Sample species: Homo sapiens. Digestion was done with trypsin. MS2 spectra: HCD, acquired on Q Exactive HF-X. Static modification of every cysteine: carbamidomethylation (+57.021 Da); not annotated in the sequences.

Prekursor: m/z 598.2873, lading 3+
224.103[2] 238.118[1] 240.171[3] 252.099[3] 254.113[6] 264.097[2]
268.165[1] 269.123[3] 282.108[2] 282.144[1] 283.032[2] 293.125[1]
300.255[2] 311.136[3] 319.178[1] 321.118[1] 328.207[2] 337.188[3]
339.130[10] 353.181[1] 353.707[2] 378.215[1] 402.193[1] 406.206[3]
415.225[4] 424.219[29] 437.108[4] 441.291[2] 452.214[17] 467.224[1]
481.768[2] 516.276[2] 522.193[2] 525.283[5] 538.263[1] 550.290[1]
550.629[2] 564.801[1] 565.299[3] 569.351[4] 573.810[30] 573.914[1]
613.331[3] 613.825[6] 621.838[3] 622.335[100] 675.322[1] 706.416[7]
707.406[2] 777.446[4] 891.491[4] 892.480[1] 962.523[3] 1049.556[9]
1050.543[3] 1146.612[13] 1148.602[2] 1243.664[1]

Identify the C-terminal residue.
Arginine, i.e. R.

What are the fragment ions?
328.21 y2+; 441.29 y3+; 569.35 y4+; 706.42 y5+; 353.71 y5++; 777.45 y6+; 891.49 y7+; 962.52 y8+; 481.77 y8++; 1049.56 y9+; 525.28 y9++; 1146.61 y10+; 573.81 y10++; 1243.66 y11+; 622.34 y11++; 283.03 b2+; 437.11 b4+; 516.28 y9-H2O++; 564.80 y10-H2O++; 565.30 y10-NH3++; 613.33 y11-H2O++; 613.83 y11-NH3++; 282.11 b3-H3PO4+; 339.13 b4-H3PO4+; 452.21 b5-H3PO4+; 268.17 internal-PGI; 282.14 internal-PPS; 353.18 internal-PPSA; 467.22 internal-PPSAN; 538.26 internal-PPSANA

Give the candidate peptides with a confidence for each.
DS[+79.9663]PGIPPSANAHQLFR[+6.0201] (very strong, 99%)

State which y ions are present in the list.
y2, y3, y4, y5, y6, y7, y8, y9, y10 and y11.